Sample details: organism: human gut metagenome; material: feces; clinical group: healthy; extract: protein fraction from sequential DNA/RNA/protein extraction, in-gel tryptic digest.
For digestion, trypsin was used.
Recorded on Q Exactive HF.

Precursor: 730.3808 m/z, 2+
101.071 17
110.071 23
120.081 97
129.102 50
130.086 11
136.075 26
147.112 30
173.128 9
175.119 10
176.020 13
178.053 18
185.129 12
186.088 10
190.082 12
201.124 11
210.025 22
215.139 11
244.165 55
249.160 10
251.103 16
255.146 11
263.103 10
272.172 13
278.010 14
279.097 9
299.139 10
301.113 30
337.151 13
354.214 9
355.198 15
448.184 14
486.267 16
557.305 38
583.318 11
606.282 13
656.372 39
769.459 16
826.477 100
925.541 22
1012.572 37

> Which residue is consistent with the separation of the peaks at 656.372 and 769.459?
Between the peaks lies a gap of 113.087, matching leucine or isoleucine (L/I), for which the residue mass is 113.084.

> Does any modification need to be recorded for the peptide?
Yes. Modification(s): deamidation on N2.

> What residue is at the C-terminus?
Lysine (K)

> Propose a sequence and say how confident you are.
FN[+0.9840]GQSVGIVANQPK
Estimated confidence: 99%

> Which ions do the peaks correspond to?
ion	m/z
y1	147.112
y2	244.165
y4	486.267
y5	557.305
y6	656.372
y7	769.459
y8	826.477
y9	925.541
y10	1012.572
b2	263.103
b4	448.184
y1-H2O	129.102
y1-NH3	130.086
y3-H2O	354.214
y3-NH3	355.198
internal GQ	186.088
internal N[+0.9840]GQ	301.113
imm. Q	101.071
imm. F	120.081

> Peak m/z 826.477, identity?
The ion y8 gives the peak at m/z 826.477; it corresponds to the last 8 residues (GIVANQPK), charge 1+.

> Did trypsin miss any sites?
No.